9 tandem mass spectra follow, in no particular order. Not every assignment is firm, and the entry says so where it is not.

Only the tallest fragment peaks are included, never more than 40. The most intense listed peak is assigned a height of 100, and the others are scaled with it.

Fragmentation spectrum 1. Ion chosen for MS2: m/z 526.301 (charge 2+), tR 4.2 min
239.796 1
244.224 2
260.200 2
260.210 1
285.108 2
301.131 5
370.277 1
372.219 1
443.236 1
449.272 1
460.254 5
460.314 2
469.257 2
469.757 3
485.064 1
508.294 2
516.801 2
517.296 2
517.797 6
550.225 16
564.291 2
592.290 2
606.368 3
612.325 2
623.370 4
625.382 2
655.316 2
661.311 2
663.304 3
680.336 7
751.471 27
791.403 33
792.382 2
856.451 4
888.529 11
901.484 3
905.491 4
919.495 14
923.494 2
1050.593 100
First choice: YHKYSLIK
Posterior probability: 0.99
Other candidates: none
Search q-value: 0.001 | Protein match: Protein S100-A8 (S100A8, P05109) | Stretches of unproven order: S5-L6
Ions assigned:
239.796 1 none
244.224 2 none
260.200 2 y2
260.210 1 none
285.108 2 none
301.131 5 b2
370.277 1 none
372.219 1 none
443.236 1 none
449.272 1 none
460.254 5 none
460.314 2 y4
469.257 2 none
469.757 3 none
485.064 1 none
508.294 2 none
516.801 2 none
517.296 2 precursor-18^2
517.797 6 none
550.225 16 none
564.291 2 a4
592.290 2 b4
606.368 3 none
612.325 2 none
623.370 4 y5
625.382 2 none
655.316 2 none
661.311 2 b5-18
663.304 3 none
680.336 7 none
751.471 27 y6
791.403 33 none
792.382 2 none
856.451 4 none
888.529 11 y7
901.484 3 none
905.491 4 b7
919.495 14 none
923.494 2 none
1050.593 100 none

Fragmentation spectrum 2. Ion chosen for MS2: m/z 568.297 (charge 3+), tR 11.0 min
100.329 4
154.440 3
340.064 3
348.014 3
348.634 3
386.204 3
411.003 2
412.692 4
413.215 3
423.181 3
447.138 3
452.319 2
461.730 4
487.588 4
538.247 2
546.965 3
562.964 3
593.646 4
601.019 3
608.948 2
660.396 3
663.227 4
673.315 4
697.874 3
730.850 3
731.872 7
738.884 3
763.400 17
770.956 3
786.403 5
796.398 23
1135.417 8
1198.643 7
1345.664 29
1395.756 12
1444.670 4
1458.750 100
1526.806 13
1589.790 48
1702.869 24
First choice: unknown

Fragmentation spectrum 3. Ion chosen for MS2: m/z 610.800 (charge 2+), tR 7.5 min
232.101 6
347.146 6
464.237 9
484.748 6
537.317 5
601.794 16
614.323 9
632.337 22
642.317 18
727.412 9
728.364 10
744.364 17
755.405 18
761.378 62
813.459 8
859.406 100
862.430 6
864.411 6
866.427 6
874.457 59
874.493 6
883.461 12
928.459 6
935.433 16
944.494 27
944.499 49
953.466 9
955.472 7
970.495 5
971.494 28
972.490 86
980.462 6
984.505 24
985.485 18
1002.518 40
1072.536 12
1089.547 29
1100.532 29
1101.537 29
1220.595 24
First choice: MSQLERNIET
Posterior probability: 0.99
Other candidates: none
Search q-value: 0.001 | Protein match: Protein S100-A9 (S100A9, P06702) | Stretches of unproven order: R6-N7
Ions assigned:
232.101 6 none
347.146 6 none
464.237 9 none
484.748 6 none
537.317 5 none
601.794 16 precursor-18^2
614.323 9 y5-18
632.337 22 y5
642.317 18 none
727.412 9 none
728.364 10 none
744.364 17 none
755.405 18 none
761.378 62 y6
813.459 8 none
859.406 100 b7
862.430 6 none
864.411 6 none
866.427 6 none
874.457 59 y7
874.493 6 none
883.461 12 none
928.459 6 none
935.433 16 none
944.494 27 a8
944.499 49 none
953.466 9 none
955.472 7 b8-17
970.495 5 none
971.494 28 none
972.490 86 b8
980.462 6 none
984.505 24 y8-18
985.485 18 y8-17
1002.518 40 y8
1072.536 12 y9-17
1089.547 29 y9
1100.532 29 none
1101.537 29 b9
1220.595 24 precursor

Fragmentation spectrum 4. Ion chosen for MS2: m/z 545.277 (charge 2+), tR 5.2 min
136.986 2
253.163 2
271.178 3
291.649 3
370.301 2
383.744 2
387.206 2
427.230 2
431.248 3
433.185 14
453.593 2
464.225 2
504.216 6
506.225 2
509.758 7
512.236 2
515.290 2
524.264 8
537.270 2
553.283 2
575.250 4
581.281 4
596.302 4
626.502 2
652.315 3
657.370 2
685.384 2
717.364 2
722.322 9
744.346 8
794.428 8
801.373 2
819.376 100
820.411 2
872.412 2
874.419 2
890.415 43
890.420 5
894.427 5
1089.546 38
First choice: KAAPGYHM[Oxidation]AK
Posterior probability: 0.30
Other candidates: none
Ions assigned:
136.986 2 none
253.163 2 b3-18
271.178 3 b3
291.649 3 none
370.301 2 none
383.744 2 none
387.206 2 none
427.230 2 none
431.248 3 none
433.185 14 none
453.593 2 none
464.225 2 none
504.216 6 none
506.225 2 none
509.758 7 none
512.236 2 none
515.290 2 none
524.264 8 none
537.270 2 none
553.283 2 none
575.250 4 none
581.281 4 none
596.302 4 none
626.502 2 none
652.315 3 none
657.370 2 none
685.384 2 none
717.364 2 none
722.322 9 y6
744.346 8 none
794.428 8 none
801.373 2 none
819.376 100 y7
820.411 2 none
872.412 2 b8
874.419 2 none
890.415 43 none
890.420 5 y8
894.427 5 none
1089.546 38 precursor

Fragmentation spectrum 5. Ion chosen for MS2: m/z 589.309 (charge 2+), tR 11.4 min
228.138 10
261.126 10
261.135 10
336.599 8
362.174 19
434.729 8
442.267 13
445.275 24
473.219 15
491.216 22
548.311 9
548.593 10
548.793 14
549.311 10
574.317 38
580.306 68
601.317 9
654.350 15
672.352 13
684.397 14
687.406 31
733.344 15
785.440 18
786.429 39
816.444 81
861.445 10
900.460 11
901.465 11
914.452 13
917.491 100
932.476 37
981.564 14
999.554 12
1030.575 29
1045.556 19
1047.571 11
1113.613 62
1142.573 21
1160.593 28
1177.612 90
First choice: M[Oxidation]LTELEKALN
Posterior probability: 0.99
Other candidates: none
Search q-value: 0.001 | Protein match: Protein S100-A8 (S100A8, P05109) | Stretches of unproven order: none
Ions assigned:
228.138 10 none
261.126 10 b2
261.135 10 none
336.599 8 none
362.174 19 b3
434.729 8 none
442.267 13 internal-LEKA
445.275 24 y4
473.219 15 none
491.216 22 b4
548.311 9 none
548.593 10 none
548.793 14 none
549.311 10 none
574.317 38 y5
580.306 68 precursor-18^2
601.317 9 none
654.350 15 none
672.352 13 none
684.397 14 none
687.406 31 y6
733.344 15 b6
785.440 18 none
786.429 39 none
816.444 81 y7
861.445 10 b7
900.460 11 y8-17
901.465 11 y8-17 iso1
914.452 13 none
917.491 100 y8
932.476 37 b8
981.564 14 b9-64
999.554 12 none
1030.575 29 y9
1045.556 19 b9
1047.571 11 none
1113.613 62 none
1142.573 21 none
1160.593 28 none
1177.612 90 precursor

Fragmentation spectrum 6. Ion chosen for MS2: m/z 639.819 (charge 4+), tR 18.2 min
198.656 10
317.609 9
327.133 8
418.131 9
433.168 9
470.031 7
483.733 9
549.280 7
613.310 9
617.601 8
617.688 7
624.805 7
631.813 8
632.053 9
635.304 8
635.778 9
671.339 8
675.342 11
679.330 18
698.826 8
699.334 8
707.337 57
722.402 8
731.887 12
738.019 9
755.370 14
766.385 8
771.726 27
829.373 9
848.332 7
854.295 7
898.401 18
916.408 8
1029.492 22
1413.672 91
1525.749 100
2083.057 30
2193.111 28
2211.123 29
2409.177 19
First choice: [Acetyl]-SNTQAERSIIGMIDM[Oxidation]FHKYTR
Posterior probability: 0.20
Other candidates: [Acetyl]-SNTQAERSIIGM[Oxidation]IDMFHKYTR (confidence 0.05)
Ions assigned for the leading candidate:
198.656 10 none
317.609 9 none
327.133 8 b3-18
418.131 9 none
433.168 9 none
470.031 7 none
483.733 9 none
549.280 7 none
613.310 9 none
617.601 8 none
617.688 7 none
624.805 7 none
631.813 8 none
632.053 9 none
635.304 8 precursor-18^4
635.778 9 none
671.339 8 none
675.342 11 none
679.330 18 y10^2
698.826 8 y11-18^2
699.334 8 y11-17^2
707.337 57 none
722.402 8 none
731.887 12 none
738.019 9 none
755.370 14 y12-18^2
766.385 8 none
771.726 27 y19^3
829.373 9 b7
848.332 7 none
854.295 7 none
898.401 18 b8-18
916.408 8 b8
1029.492 22 b9
1413.672 91 none
1525.749 100 none
2083.057 30 none
2193.111 28 none
2211.123 29 none
2409.177 19 y20-18

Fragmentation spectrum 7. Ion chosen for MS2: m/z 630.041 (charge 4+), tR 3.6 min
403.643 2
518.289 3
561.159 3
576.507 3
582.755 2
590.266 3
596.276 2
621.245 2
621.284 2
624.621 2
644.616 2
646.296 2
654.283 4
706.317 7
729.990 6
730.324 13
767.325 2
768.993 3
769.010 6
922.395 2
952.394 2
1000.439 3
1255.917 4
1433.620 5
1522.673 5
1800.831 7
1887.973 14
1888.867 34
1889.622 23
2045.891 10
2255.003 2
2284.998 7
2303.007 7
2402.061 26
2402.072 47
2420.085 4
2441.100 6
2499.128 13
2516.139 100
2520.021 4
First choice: LTWASHEKMHEGDEGPGHHHKP
Posterior probability: 0.75
Other candidates: none
Ions assigned:
403.643 2 none
518.289 3 y4
561.159 3 none
576.507 3 y20^4
582.755 2 none
590.266 3 none
596.276 2 none
621.245 2 none
621.284 2 none
624.621 2 none
644.616 2 none
646.296 2 none
654.283 4 none
706.317 7 y19^3
729.990 6 none
730.324 13 none
767.325 2 none
768.993 3 none
769.010 6 none
922.395 2 none
952.394 2 none
1000.439 3 b18^2
1255.917 4 none
1433.620 5 y13
1522.673 5 b13
1800.831 7 none
1887.973 14 none
1888.867 34 none
1889.622 23 none
2045.891 10 y18
2255.003 2 none
2284.998 7 y20-18
2303.007 7 y20
2402.061 26 none
2402.072 47 b21
2420.085 4 none
2441.100 6 none
2499.128 13 none
2516.139 100 none
2520.021 4 none

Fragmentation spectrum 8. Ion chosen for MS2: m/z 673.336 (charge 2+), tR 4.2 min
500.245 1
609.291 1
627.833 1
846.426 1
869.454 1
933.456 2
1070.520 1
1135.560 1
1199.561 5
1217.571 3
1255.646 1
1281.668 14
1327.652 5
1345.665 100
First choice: M[Oxidation]ARLTWASHEK
Posterior probability: 0.85
Other candidates: none
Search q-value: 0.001 | Protein match: Protein S100-A9 (S100A9, P06702) | Stretches of unproven order: M1-A7
Ions assigned:
500.245 1 y4
609.291 1 none
627.833 1 none
846.426 1 b7
869.454 1 b8-64
933.456 2 b8
1070.520 1 b9
1135.560 1 b10-64
1199.561 5 b10
1217.571 3 none
1255.646 1 none
1281.668 14 none
1327.652 5 none
1345.665 100 precursor

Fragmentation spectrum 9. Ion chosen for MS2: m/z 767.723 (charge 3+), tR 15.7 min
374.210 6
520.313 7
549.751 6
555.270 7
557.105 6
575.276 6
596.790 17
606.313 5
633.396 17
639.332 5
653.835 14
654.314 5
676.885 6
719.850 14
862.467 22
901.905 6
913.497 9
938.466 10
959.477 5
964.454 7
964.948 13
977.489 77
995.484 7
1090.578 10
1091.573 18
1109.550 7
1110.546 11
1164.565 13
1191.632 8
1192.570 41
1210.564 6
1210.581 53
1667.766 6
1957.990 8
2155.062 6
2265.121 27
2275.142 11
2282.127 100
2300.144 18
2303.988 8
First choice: IITHPN[Deamidated]FNGNTLDNDIM[Oxidation]LIK picked at isotope +1
Posterior probability: 0.85
Other candidates: none
Protein match: Trypsin (P00761) | Stretches of unproven order: I1-N8, N14-D15, L18-K20
Ions assigned:
374.210 6 internal-IM[Oxidation]L
520.313 7 y4
549.751 6 none
555.270 7 b10^2
557.105 6 none
575.276 6 none
596.790 17 b11-18^2
606.313 5 none
633.396 17 y5
639.332 5 none
653.835 14 b12-17^2
654.314 5 none
676.885 6 none
719.850 14 b13^2
862.467 22 y7
901.905 6 none
913.497 9 y8-64
938.466 10 b8
959.477 5 y8-18
964.454 7 b17^2
964.948 13 b17^2 iso1
977.489 77 y8
995.484 7 b9
1090.578 10 y9
1091.573 18 y9 iso1
1109.550 7 b10
1110.546 11 b10 iso1
1164.565 13 none
1191.632 8 y10
1192.570 41 b11-18
1210.564 6 none
1210.581 53 b11
1667.766 6 b15
1957.990 8 none
2155.062 6 none
2265.121 27 none
2275.142 11 none
2282.127 100 none
2300.144 18 precursor
2303.988 8 none

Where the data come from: The analysed material came from Homo sapiens. Digestion: trypsin. MS instrument: timsTOF Pro | fragmentation: CID.